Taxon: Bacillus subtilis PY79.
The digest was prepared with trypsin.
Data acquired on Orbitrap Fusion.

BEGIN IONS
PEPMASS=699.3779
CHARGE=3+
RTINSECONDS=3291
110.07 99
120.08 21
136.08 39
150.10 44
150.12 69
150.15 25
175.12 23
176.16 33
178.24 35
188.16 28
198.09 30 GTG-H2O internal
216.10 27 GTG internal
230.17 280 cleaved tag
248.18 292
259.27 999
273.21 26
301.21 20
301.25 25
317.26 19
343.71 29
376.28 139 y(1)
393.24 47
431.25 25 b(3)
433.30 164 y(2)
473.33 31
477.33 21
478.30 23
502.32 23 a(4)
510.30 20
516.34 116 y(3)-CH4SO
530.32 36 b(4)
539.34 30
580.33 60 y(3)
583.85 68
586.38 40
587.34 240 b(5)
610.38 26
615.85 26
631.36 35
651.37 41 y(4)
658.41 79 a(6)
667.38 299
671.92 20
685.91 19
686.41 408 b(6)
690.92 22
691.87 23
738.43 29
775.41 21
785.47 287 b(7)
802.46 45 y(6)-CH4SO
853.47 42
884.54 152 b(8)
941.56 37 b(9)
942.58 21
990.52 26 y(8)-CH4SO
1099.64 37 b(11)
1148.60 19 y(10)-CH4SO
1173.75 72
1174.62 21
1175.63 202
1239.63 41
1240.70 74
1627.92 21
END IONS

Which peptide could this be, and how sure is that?
(+229.16)-GSGVGVVVGTGMNTAM(+15.99)GK(+229.16) 99%

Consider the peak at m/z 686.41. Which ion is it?
What appears at m/z 686.41 is b(6), namely the first 6 residues (GSGVGV), charge 1+.

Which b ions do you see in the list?
b3, b4, b5, b6, b7, b8, b9 and b11.

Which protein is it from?
Calcium-transporting ATPase (yloB, O34431), residues 202 to 219.